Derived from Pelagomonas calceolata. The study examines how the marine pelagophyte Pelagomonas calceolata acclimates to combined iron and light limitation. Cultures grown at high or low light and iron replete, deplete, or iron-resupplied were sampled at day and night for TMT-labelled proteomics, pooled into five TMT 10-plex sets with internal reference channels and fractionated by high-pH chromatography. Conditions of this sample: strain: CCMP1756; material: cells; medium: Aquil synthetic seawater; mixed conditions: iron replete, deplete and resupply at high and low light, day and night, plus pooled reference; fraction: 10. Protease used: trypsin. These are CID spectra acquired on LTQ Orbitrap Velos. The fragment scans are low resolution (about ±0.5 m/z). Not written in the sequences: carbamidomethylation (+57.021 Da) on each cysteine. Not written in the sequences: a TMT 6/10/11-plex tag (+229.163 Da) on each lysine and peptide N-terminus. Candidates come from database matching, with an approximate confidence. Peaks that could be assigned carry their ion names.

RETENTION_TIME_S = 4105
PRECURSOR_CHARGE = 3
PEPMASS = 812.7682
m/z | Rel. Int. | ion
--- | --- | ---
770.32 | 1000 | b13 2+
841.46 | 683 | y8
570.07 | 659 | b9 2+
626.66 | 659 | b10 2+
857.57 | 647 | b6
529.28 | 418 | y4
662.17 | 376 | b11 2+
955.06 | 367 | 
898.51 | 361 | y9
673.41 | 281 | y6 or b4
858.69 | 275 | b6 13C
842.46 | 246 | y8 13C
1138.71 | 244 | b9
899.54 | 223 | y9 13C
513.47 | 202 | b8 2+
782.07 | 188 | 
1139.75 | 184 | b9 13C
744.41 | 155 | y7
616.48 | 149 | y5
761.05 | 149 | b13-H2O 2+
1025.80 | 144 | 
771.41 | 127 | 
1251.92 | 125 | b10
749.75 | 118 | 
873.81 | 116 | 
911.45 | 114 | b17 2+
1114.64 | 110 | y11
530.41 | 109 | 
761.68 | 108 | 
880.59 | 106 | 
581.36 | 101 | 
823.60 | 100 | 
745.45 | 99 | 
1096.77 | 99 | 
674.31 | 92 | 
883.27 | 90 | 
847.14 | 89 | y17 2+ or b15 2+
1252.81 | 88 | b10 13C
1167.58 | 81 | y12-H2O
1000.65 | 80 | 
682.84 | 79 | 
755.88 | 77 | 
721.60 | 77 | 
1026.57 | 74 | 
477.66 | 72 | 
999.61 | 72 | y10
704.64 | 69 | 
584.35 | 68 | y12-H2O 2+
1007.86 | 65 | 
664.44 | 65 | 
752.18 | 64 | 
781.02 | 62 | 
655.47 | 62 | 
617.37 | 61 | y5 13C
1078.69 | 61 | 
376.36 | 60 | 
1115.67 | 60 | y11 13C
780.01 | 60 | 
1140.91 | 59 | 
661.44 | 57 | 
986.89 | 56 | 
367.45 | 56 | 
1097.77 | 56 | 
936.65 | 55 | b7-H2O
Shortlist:
- TNLDALPAILADTGPAGSPQER, 99%
Modifications: only the fixed ones; Elemental formula: C102[13C]4H175N28[15N]O36; Theoretical neutral mass: 2435.2859 Da; Error: -1.3 ppm; Protein match: peptidylprolyl isomerase (PECAL_6P08590, A0A8J2T1G1); Organism: Pelagomonas calceolata